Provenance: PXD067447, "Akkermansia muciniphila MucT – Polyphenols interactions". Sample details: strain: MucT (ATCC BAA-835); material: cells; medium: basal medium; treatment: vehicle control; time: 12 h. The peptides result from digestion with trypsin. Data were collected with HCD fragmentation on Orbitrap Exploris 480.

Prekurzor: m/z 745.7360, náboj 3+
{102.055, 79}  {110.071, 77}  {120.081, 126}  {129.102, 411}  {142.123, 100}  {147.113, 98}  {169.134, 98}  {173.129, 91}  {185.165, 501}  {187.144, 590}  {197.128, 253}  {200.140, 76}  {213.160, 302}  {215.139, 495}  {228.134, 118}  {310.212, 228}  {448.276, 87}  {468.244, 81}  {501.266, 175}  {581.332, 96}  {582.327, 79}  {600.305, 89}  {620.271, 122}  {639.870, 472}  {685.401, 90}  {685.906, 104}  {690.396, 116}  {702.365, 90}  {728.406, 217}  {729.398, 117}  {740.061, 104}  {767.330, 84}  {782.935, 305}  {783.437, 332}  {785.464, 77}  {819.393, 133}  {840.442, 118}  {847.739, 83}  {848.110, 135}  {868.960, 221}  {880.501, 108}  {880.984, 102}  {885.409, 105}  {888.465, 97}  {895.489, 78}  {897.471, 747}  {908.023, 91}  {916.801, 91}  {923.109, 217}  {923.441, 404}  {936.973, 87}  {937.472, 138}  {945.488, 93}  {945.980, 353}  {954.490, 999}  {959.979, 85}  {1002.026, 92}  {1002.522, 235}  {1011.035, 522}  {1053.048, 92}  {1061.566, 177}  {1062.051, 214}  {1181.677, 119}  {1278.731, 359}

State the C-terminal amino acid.
Lysine (K).

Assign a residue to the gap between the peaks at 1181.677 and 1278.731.
The observed gap, 97.054, agrees with the residue mass of proline (P), 97.053.

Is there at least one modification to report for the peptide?
No, none.

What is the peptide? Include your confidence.
LTLNGGDANTPPWLRKPEQK (prob. 0.99)

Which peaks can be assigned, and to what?
y17^2 = 954.49; y16^2 = 897.47; a2 = 187.14; y18^2 = 1011.04; b2 = 215.14; y10^2 = 639.87; y1-H2O = 129.10; y10 = 1278.73; y17-NH3^2 = 945.98; y13^2 isotope = 783.44; y13^2 = 782.94; b2-H2O = 197.13; y18-NH3^2 = 1002.52; b3-H2O = 310.21; y15^2 = 868.96; y19^2 = 1061.57; y4 = 501.27; y9 = 1181.68; y14^2 = 840.44; int. LN = 228.13; y11^2 = 690.40; p-NH3^3 = 740.06; y1 = 147.11; y16-H2O^2 = 888.47; y17-H2O^2 = 945.49; y18-H2O^2 = 1002.03; y19-NH3^2 = 1053.05; imm(E) = 102.06; y6 = 785.46; int. LN-CO = 200.14

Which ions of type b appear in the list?
b2.

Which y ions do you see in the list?
y1, y4, y6, y9, y10, y11, y13, y14, y15, y16, y17, y18 and y19.

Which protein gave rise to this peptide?
Sel1 domain protein repeat-containing protein (Amuc_2163, B2UPU2), residues 644 to 663.

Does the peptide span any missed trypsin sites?
It contains 1, located after R15.